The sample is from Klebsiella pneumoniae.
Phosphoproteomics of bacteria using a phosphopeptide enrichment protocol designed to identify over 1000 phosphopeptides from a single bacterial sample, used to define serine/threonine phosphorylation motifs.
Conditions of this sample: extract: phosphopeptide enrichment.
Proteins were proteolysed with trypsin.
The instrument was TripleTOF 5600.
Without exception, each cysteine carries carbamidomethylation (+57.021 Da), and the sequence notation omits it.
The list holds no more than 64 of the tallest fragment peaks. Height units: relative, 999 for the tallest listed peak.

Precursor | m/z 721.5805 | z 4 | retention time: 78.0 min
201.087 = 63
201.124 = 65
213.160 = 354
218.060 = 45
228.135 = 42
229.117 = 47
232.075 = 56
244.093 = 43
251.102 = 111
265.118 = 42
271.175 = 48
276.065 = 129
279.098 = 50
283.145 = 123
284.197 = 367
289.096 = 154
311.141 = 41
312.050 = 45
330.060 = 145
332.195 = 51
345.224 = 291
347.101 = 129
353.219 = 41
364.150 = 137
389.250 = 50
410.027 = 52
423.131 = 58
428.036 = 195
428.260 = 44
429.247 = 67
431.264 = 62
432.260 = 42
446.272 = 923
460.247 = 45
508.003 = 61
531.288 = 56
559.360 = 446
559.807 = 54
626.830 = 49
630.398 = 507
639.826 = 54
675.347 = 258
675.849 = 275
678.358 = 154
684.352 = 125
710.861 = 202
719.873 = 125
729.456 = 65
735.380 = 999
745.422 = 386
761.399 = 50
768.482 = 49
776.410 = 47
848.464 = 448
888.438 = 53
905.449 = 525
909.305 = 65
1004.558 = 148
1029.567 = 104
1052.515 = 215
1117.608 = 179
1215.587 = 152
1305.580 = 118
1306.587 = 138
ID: LVALFGCGDQEDYAEYFCDALGTIR (0.99)
Mods: only the fixed ones
Monoisotopic mass: 2882.2891 Da
Matched intensity: 53%
Cleavages seen: 12 of 24
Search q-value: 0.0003
Neutral mass: 2882.293 Da
Stretches of unproven order: L1-V2, L4-C7, G8-D12, Y13-E15, T23-R25
Peak annotations: 389.250 is y3 | 446.272 is y4 | 559.360 is y5 | 630.398 is y6 | 745.422 is y7 | 905.449 is y8 | 1052.515 is y9 | 1215.587 is y10 | 213.160 is b2 | 284.197 is b3 | 761.399 is b7 | 1305.580 is b12 | 271.175 is y2-NH3 | 428.260 is y4-H2O | 429.247 is y4-NH3 | 888.438 is y8-NH3 | 201.087 is int. AE | 218.060 is int. GC | 244.093 is int. DQ | 251.102 is int. DY-CO | 276.065 is int. CD | 279.098 is int. DY | 283.145 is int. YF-CO | 311.141 is int. YF | 332.195 is int. ALF | 347.101 is int. CDA | 364.150 is int. YAE | 423.131 is int. FCD | 431.264 is int. VALF | 1306.587 is b12 isotope
Looks chimeric with: APALLAGHSLGEYSALVCAGVIGFADAVR, 4+, precursor 722.13. Ions: 345.224 is y3 | 353.219 is b4 | 531.288 is y5 | 678.358 is y6 | 735.380 is y7 | 848.464 is y8 | 1004.558 is y10 | 1117.608 is b12